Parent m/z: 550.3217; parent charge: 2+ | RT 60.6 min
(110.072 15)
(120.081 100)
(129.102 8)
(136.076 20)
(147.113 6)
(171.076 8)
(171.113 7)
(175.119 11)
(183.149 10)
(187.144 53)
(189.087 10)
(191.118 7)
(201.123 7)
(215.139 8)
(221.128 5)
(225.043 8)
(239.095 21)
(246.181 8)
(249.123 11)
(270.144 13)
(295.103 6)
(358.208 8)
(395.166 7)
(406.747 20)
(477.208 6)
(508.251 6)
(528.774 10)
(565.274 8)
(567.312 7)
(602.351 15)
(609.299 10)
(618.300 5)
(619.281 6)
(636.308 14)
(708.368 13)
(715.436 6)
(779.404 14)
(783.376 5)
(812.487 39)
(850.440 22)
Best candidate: TSVPIGGLEVK
Match confidence: 99%
PTMs: none
Chemical formula: C49H86N12O16
Calculated mass: 1098.6285 Da
Precursor mass error: +0.3 ppm
Matched intensity: 25%
Bonds covered: 6 of 10
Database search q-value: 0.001
Source protein: Sds3-like (A0A0F7SH68)
Location: 342-352
Organism: Phaffia rhodozyma
Residues the ladder does not order: T1-S2, G6-E9
What each peak is: y8 812.487, y8++ 406.747, y6 602.351, b3-H2O 270.144, b2 189.087, y1-H2O 129.102, y2 246.181, b2-H2O 171.076, int(PIGGLE) 567.312, y7 715.436, y1 147.113

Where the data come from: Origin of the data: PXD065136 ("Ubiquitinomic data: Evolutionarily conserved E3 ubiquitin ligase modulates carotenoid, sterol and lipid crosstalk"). Sample species: Phaffia rhodozyma. The sample: strain: CBS 6938; material: cells; time: 12 h culture; extract: K-ε-GG ubiquitin remnant peptide enrichment. The peptides come from proteins digested with trypsin. MS instrument: Q Exactive HF-X | fragmentation: HCD.